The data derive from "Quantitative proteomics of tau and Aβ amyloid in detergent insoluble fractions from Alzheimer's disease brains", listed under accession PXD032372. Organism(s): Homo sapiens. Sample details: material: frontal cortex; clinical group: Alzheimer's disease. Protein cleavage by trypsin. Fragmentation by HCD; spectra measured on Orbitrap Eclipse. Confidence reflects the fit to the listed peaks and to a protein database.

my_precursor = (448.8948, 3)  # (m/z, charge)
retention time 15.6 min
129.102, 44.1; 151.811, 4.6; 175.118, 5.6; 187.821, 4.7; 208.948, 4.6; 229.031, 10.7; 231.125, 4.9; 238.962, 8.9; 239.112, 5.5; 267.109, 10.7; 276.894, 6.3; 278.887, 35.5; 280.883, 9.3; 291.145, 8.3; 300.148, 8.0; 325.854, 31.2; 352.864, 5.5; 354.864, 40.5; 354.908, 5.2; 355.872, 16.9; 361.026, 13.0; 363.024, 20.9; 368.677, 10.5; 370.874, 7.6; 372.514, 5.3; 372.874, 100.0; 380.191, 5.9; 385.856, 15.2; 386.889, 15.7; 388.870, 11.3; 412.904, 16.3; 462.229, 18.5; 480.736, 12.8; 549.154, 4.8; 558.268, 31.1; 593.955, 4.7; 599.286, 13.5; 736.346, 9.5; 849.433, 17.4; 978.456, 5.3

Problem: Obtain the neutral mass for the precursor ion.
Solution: 1343.663 Da, the result of (m/z minus 1.00728) times 3.

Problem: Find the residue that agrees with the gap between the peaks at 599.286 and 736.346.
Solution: The two peaks differ by 137.060; this matches histidine (H), residue mass 137.059.

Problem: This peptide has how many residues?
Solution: Length: 11 residues.

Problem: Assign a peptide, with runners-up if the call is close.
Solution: TKHEIHHTGER
Probability correct: 0.99
Competing matches: n/a

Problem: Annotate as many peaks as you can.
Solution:
558.268,y9^2
462.229,y4
849.433,y7
599.286,y5
480.736,y8-H2O^2
368.677,y6^2
736.346,y6
291.145,y5-H2O^2
300.148,y5^2
380.191,HEI internal
175.118,y1
372.514,y9^3